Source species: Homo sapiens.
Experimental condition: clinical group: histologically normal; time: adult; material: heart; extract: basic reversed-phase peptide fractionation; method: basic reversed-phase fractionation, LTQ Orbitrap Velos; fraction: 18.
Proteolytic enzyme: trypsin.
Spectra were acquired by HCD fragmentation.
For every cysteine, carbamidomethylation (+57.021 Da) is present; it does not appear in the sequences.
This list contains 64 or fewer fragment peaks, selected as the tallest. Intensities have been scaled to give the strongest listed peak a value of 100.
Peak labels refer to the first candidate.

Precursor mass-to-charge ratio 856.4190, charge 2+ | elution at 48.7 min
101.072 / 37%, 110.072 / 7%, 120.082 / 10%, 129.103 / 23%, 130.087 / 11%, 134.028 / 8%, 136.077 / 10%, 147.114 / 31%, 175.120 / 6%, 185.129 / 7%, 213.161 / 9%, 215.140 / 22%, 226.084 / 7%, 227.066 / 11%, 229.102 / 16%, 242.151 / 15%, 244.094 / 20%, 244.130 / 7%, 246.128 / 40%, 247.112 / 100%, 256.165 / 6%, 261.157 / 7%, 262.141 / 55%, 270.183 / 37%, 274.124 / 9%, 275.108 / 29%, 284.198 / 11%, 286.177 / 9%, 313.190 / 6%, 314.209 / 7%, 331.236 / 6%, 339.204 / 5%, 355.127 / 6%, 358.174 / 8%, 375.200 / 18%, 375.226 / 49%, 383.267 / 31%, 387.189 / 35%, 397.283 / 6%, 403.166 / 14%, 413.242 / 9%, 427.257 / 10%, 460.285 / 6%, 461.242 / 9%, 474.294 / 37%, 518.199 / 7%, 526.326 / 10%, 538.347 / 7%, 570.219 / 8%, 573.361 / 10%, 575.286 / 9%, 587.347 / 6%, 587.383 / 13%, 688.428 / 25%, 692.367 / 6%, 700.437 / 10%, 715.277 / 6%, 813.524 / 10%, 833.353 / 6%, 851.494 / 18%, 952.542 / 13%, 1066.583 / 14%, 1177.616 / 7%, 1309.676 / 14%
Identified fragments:
147.11 y1 +K
262.14 y2 +D
375.23 y3 +I
474.29 y4 +V
587.38 y5 +L
688.43 y6 +T
851.49 y7 +Y
952.54 y8 +T
1066.58 y9 +N
1309.68 y11 +DQ
274.12 b2 +CL
403.17 b3 +Q(+0.98)
518.20 b4 +D
129.10 y1-H2O
130.09 y1-NH3
244.13 y2-H2O
1177.62 y10-NH3
246.13 a2
314.21 int. TLV
101.07 Imm-Q
136.08 Imm-Y
Assignment: CLQ(+0.98)DQNTYTLVIDK, confident, 99%
PTMs: deamidation on Q3 | Calculated monoisotopic mass: 1710.8135 Da | Matched intensity: 43% | Backbone bonds with an ion: 12 of 13 | Protein: Titin (TTN, Q8WZ42) | Location: 4335-4348 | Precursor neutral mass: 1710.823 Da | Order not fixed by the main ion series: C1-L2